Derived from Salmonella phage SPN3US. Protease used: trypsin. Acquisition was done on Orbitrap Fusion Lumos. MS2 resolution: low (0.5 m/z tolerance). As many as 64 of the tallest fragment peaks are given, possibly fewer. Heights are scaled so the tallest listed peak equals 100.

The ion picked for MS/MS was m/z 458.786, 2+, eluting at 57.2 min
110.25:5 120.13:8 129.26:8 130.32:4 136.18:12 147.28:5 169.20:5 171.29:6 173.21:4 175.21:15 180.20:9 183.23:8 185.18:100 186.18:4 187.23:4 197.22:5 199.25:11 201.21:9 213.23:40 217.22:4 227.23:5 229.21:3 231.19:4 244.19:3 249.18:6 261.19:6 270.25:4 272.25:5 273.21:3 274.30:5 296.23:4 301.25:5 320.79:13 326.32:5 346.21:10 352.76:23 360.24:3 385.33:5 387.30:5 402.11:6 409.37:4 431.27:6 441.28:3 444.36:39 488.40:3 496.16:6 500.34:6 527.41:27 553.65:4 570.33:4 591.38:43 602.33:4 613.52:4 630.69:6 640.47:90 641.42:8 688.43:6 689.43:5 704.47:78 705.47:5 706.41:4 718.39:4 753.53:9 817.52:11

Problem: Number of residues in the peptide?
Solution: 8 amino acid residues.

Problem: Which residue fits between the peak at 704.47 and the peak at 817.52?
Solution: That is a gap of 113.05, so it matches leucine or isoleucine (L/I) (residue mass 113.08).

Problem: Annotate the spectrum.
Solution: 175.21: y1; 274.30: y2; 387.30: y3; 444.36: y4; 591.38: y5; 296.23: y5^2; 704.47: y6; 352.76: y6^2; 817.52: y7; 213.23: b2; 326.32: b3; 185.18: a2; 705.47: y6 isotope

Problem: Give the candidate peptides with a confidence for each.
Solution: VILM(ox)GLVR (prob. 0.99)

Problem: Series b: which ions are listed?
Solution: b2 and b3.

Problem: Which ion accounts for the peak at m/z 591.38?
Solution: The signal at m/z 591.38 corresponds to y5, namely the last 5 residues (MGLVR), charge 1+.

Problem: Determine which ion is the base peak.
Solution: Peak m/z 185.18 -> a2: the first 2 residues (VI), charge 1+, minus CO.

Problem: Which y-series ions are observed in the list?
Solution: y1, y2, y3, y4, y5, y6 and y7.